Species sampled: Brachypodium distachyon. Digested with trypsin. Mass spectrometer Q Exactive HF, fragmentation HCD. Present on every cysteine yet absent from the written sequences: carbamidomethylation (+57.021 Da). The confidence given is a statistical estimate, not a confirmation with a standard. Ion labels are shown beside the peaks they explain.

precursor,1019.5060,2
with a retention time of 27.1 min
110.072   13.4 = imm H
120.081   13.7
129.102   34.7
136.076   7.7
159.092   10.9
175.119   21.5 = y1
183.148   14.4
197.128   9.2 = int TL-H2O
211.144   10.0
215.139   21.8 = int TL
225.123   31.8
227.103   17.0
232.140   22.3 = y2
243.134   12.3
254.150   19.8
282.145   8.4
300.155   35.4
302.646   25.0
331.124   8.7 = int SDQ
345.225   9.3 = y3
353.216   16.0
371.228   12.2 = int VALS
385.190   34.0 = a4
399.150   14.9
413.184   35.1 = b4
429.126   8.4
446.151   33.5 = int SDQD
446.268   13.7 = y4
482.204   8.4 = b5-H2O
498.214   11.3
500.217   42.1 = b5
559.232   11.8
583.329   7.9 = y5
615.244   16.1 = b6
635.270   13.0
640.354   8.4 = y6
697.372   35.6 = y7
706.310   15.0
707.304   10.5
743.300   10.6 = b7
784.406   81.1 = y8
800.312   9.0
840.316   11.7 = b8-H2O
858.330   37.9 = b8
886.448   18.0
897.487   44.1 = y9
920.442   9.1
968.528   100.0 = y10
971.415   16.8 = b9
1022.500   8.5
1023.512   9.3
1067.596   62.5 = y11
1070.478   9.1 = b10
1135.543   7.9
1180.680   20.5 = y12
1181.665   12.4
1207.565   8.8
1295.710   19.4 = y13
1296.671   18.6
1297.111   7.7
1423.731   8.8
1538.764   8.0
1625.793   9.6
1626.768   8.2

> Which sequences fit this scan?
#1 (pyro)-QMGLSDQDIVALSGGHTLGR (firm, 99%)
Apparently also in the isolation window: ELGVPIVM(ox)HDYLTGGFTANTTLAHYCR, charge 3, m/z 1018.16; its peaks: 243.13 b2; 300.16 b3; 498.21 y3; 635.27 y4; 706.31 y5; 920.44 y7